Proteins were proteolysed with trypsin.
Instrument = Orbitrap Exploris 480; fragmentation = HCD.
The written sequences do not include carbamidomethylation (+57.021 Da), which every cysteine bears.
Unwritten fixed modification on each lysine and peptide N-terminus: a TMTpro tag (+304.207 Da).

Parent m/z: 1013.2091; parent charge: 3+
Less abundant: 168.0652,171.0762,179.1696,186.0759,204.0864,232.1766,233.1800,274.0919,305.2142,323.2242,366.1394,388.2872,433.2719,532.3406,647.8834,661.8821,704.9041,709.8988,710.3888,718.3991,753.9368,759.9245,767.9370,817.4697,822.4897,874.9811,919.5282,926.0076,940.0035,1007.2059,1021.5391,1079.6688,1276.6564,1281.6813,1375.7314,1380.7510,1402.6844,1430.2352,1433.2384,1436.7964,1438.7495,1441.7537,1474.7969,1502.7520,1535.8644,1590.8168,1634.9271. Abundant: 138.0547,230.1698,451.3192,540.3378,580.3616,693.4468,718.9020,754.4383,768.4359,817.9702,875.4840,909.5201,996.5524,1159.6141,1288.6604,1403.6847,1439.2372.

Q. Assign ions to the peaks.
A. 718.9020 = b7^2, 768.4359 = b8^2, 1403.6847 = y9, 451.3192 = y1, 817.9702 = b9^2, 875.4840 = b10^2, 540.3378 = b4^2, 1159.6141 = y7, 996.5524 = y6, 580.3616 = y2, 1288.6604 = y8, 909.5201 = y5, 693.4468 = y3, 433.2719 = b1, 1502.7520 = y10, 305.2142 = tag ion, 822.4897 = y4, 661.8821 = b6^2, 940.0035 = b11^2, 1634.9271 = b9, 1007.2059 = precursor-H2O^3, 1079.6688 = b4, 1436.7964 = b7, 1021.5391 = b12^2, 1535.8644 = b8, 759.9245 = b8-NH3^2, 532.3406 = b2, 710.3888 = b7-NH3^2, 709.8988 = b7-H2O^2

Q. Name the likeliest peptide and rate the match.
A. QVKDNENVVN[Deamidated]EYSSELEK
Chance of being right: 0.99

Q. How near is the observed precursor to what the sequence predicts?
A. Taking 1013.2097 as the calculated m/z, the error equals -0.6 ppm.

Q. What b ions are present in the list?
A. b1, b2, b4, b6, b7, b8, b9, b10, b11 and b12.